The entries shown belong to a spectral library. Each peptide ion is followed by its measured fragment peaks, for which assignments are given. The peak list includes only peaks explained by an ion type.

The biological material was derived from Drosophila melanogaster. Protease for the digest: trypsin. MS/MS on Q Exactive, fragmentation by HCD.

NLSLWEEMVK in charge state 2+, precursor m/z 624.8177
102.055 [4] Imm-E; 129.102 [20] y1-H2O; 130.086 [9] y1-NH3; 147.113 [17] y1
159.091 [17] Imm-W; 173.128 [9] internal LS-CO; 183.113 [22] internal LS-H2O; 200.139 [100] a2
201.123 [7] internal LS; 211.107 [9] b2-NH3; 228.134 [31] b2; 246.181 [7] y2
259.092 [4] internal EE; 297.155 [19] b3-H2O; 300.169 [3] internal LW; 315.166 [5] b3
316.128 [8] internal WE; 377.221 [11] y3; 387.201 [3] internal SLW; 390.132 [5] internal EEM
445.171 [13] internal WEE; 488.251 [3] y4-H2O; 506.263 [10] y4; 516.243 [4] internal SLWE
576.207 [3] internal WEEM; 617.290 [4] y5-H2O; 635.306 [11] y5; 821.384 [18] y6
934.469 [11] y7; 1021.499 [24] y8
Confidence: 99%

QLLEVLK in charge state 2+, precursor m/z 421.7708
101.071 [9] a1; 102.055 [11] Imm-E; 129.102 [100] y1-H2O; 130.086 [69] y1-NH3
147.113 [100] y1; 214.154 [20] a2; 224.139 [23] b2-H2O; 225.122 [6] b2-NH3
242.185 [8] y2-H2O; 260.196 [54] y2; 337.223 [13] b3-H2O; 338.208 [10] b3-NH3
342.202 [25] internal LEV; 359.265 [28] y3; 412.765 [31] p-H2O++; 466.265 [48] b4-H2O
470.298 [15] y4-H2O; 488.308 [34] y4; 565.334 [36] b5-H2O; 601.391 [42] y5
678.420 [6] b6-H2O
Confidence: 99%

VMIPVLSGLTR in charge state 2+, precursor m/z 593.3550
104.053 [10] Imm-M; 175.119 [29] y1; 203.121 [49] a2; 231.116 [58] b2
421.758 [15] y8++; 533.303 [16] y5; 646.388 [31] y6; 745.458 [10] y7
842.508 [100] y8; 955.591 [9] y9
Confidence: 99%